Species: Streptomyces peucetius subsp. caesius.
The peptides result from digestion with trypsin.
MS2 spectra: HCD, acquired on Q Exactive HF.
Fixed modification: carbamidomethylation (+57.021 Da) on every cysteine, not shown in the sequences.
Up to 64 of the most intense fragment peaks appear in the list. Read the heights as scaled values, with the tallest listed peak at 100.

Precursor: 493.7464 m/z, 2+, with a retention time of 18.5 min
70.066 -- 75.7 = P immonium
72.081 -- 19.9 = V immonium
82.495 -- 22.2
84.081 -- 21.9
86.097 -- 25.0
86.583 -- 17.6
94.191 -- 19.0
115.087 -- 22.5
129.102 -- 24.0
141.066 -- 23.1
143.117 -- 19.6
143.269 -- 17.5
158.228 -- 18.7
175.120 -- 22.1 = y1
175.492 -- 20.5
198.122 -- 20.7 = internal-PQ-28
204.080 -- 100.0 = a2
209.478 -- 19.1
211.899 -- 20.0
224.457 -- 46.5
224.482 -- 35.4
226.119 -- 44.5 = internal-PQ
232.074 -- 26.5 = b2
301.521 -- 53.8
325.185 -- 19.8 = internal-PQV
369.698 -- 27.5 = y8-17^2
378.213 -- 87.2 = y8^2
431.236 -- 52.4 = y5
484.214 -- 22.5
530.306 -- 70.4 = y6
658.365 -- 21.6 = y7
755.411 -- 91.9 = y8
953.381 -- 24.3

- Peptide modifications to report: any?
  No, none.

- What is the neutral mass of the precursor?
  (m/z − 1.00728) × 2 = 985.478 Da.

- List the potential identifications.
  CAPQVAGAGR
Probability: 0.99
Other candidates: n/a

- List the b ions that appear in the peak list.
  b2.